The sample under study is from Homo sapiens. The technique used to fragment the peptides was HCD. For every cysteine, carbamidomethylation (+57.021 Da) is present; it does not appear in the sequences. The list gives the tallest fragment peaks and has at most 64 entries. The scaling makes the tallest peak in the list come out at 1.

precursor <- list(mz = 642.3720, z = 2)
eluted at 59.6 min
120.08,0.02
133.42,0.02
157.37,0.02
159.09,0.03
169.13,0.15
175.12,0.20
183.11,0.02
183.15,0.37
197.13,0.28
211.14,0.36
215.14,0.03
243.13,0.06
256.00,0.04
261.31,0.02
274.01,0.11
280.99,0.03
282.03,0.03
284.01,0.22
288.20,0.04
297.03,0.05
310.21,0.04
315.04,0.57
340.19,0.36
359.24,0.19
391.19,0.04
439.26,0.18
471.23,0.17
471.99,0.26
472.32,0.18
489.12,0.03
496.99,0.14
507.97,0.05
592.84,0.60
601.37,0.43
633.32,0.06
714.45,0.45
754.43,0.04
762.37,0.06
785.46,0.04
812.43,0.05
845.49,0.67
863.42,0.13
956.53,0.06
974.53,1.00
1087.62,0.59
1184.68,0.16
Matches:
  VPLEMLEIALR - 0.99
Elemental formula: C58H102N14O16S | Precursor error: -1.9 ppm | Matched intensity: 77% | Backbone bonds with an ion: 10 of 10 | Neutral mass: 1282.729 Da | Order not fixed by the main ion series: none
Fragment annotation:
mz,ion
175.12,y1
288.20,y2
359.24,y3
472.32,y4
601.37,y5
714.45,y6
845.49,y7
974.53,y8
1087.62,y9
1184.68,y10
592.84,y10(2+)
197.13,b2
310.21,b3
439.26,b4
812.43,b7
956.53,y8-H2O
169.13,a2
183.15,int(PL-CO)
211.14,int(PL)
215.14,int(LE-CO)
243.13,int(LE)
340.19,int(PLE)
471.23,int(PLEM)